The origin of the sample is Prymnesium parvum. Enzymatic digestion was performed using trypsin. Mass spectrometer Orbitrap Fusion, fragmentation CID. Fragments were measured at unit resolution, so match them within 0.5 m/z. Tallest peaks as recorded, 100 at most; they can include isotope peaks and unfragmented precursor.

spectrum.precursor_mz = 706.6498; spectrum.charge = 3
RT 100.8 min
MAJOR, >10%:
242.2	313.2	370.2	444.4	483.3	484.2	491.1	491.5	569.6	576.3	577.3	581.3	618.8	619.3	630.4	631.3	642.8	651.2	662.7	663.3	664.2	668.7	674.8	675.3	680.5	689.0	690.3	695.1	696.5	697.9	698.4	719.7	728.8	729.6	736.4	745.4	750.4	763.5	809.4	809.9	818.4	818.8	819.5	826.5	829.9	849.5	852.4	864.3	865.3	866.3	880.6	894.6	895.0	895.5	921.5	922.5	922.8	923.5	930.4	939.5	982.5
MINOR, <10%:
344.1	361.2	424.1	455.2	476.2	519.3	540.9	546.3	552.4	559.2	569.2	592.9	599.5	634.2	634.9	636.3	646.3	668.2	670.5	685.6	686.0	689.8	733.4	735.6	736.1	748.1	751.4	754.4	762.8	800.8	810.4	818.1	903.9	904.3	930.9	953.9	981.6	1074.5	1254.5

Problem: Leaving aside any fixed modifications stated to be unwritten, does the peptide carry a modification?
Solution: No, none.

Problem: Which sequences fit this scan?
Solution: AGIAGLFGMYGSENSSGDEQK [firm, 99%]

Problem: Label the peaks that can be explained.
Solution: 242.2 is b3; 313.2 is b4; 370.2 is b5; 483.3 is b6; 484.2 is b6 M+1; 491.5 is b10++; 519.3 is y4; 540.9 is y10++; 569.2 is y11++; 576.3 is y5; 577.3 is y5 M+1; 630.4 is b7; 631.3 is b7 M+1; 646.3 is y6-NH3; 663.3 is y6; 664.2 is y6 M+1; 728.8 is b15++; 733.4 is y7-NH3; 750.4 is y7; 751.4 is y7 M+1; 818.4 is y15++ or b9; 864.3 is y8; 865.3 is y8 M+1; 981.6 is b10; 1254.5 is b13